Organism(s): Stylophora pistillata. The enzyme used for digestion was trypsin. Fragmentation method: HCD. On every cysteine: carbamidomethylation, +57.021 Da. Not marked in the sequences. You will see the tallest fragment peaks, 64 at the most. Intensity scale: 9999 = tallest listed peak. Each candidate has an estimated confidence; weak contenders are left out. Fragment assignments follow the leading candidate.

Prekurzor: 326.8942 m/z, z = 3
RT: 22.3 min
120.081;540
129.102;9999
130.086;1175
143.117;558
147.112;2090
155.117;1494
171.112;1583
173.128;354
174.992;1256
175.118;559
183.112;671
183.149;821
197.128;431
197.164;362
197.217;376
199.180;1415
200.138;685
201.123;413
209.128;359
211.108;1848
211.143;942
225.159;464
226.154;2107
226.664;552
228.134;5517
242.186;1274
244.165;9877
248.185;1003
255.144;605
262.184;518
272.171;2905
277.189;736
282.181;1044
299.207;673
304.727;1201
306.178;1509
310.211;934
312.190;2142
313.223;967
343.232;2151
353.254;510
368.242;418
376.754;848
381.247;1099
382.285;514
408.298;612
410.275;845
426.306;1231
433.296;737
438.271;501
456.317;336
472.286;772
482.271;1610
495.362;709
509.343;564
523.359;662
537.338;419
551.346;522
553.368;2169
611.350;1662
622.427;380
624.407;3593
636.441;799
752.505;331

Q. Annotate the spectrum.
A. {"y1-18": 129.102, "y2": 244.165, "y6": 624.407, "y5": 553.368, "y3": 343.232, "y2-18": 226.154, "y1": 147.112, "a2": 199.180, "b4": 426.306, "y1-17": 130.086, "int. APIV": 381.247, "int. API": 282.181, "int. LKA": 313.223, "b6-17^2": 310.211, "y7^2": 376.754, "int. LKAP": 410.275, "b6": 636.441, "y8^2": 433.296, "y5^2": 277.189, "a5": 495.362, "b5": 523.359, "b4-18": 408.298, "b5^2": 262.184, "y7-17^2": 368.242, "y4": 456.317, "y7": 752.505}

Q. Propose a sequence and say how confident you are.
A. ILKAPIVPK
Assignment confidence: confident

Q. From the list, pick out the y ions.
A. y1, y2, y3, y4, y5, y6, y7 and y8.

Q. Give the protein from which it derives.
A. cGMP-dependent protein kinase (Prkg1, A0A2B4SR44), residues 731 to 739.